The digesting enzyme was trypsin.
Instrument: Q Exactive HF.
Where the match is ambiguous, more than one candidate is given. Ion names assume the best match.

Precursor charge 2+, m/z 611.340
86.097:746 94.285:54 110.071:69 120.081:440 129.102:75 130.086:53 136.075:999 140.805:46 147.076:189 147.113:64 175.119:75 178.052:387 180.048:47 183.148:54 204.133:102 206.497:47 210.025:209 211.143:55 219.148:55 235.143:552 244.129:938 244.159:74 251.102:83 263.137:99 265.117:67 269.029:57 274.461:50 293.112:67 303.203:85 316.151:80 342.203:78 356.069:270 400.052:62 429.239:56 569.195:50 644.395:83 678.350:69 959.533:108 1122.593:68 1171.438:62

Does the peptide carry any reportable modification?
No, nothing to report.

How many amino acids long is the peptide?
11 amino acid residues.

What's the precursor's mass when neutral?
Subtract 1.00728 from the m/z and multiply the result by 2: 1220.665 Da.

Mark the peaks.
* 147.113 = y1
* 204.133 = y2
* 303.203 = y3
* 644.395 = y6
* 959.533 = y9
* 1122.593 = y10
* 263.137 = b2
* 129.102 = y1-H2O
* 130.086 = y1-NH3
* 235.143 = a2
* 316.151 = DSI internal
* 342.203 = ILD internal
* 86.097 = imm L/I
* 136.075 = imm Y

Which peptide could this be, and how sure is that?
VYDSILDLVGK - confident, 99%

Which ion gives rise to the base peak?
m/z 136.075, ion imm Y, the immonium ion of tyrosine.

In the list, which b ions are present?
b2.